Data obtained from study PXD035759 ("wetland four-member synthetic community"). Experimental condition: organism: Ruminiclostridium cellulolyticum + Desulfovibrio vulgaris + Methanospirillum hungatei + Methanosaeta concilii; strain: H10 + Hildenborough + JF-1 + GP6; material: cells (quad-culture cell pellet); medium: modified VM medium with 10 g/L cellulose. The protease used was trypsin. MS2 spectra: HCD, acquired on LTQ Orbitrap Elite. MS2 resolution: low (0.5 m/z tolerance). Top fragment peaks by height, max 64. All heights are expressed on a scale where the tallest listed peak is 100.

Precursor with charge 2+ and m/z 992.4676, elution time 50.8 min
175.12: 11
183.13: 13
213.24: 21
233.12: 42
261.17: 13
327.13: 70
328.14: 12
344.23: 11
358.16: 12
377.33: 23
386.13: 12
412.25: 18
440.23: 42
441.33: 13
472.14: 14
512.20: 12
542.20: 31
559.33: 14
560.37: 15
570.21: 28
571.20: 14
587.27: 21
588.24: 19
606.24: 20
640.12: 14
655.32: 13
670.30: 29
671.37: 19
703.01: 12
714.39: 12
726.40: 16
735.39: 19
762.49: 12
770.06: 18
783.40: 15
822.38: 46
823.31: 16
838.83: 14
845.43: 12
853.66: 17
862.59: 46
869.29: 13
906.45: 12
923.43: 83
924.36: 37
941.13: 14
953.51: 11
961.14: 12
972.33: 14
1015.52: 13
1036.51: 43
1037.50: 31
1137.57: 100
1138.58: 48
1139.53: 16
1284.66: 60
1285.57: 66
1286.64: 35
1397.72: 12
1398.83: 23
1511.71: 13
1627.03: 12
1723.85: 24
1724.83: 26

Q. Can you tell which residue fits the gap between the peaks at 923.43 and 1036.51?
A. The peaks are 113.08 apart, matching leucine or isoleucine (L/I) with residue mass 113.08.

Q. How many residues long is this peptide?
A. Peptide length = 17 residues.

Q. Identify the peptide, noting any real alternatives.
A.
  FLPDNLFTLTSENDSDR: confident

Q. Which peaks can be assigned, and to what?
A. 175.12 -> y1; 377.33 -> y3; 606.24 -> y5; 735.39 -> y6; 822.38 -> y7; 923.43 -> y8; 1036.51 -> y9; 1137.57 -> y10; 1284.66 -> y11; 1397.72 -> y12; 1511.71 -> y13; 1723.85 -> y15; 862.59 -> y15++; 261.17 -> b2; 358.16 -> b3; 587.27 -> b5; 906.45 -> y8-NH3; 560.37 -> y10-H2O++; 570.21 -> b5-NH3; 233.12 -> a2; 559.33 -> a5; 571.20 -> b5-NH3 iso1; 823.31 -> y7 iso1; 924.36 -> y8 iso1; 1037.50 -> y9 iso1; 1138.58 -> y10 iso1; 1724.83 -> y15 iso1